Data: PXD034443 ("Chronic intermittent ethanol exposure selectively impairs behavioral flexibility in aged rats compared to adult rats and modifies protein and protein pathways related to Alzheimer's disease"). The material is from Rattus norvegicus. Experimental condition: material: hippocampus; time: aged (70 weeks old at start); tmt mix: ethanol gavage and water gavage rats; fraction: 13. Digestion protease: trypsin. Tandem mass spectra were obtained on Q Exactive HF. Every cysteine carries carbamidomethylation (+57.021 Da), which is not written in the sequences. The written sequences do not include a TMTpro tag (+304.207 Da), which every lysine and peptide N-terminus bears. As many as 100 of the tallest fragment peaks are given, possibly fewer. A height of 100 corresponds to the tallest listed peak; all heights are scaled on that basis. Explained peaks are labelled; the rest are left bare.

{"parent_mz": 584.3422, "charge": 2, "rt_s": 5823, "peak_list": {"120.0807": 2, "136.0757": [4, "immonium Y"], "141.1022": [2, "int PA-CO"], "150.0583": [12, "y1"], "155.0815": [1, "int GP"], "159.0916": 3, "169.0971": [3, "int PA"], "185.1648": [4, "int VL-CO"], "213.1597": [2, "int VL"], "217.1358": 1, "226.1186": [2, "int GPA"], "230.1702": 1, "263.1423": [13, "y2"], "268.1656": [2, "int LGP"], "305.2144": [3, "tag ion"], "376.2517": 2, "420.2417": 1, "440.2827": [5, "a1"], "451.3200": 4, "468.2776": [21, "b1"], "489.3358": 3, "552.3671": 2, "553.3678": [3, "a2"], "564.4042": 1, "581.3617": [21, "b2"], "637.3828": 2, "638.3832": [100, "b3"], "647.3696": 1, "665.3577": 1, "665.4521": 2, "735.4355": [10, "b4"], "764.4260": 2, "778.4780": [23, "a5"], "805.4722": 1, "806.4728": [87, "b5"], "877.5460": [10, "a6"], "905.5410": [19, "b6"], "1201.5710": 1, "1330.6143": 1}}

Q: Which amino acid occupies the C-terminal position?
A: Methionine, i.e. M.

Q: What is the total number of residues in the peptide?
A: Residues: 8.

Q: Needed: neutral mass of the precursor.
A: 1166.670 Da, from (m/z − 1.00728) × 2.

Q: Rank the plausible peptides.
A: YLGPAVLM, 0.99

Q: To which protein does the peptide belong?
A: Succinate dehydrogenase [ubiquinone] iron-sulfur subunit, mitochondrial (Sdhb, P21913), residues 208 to 215; number of other genes with the same peptide: 1.

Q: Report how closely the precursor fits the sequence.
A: Theoretical m/z 584.3420; mass error +0.4 ppm.

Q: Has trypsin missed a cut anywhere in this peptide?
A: Zero missed sites.

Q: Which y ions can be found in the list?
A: y1 and y2.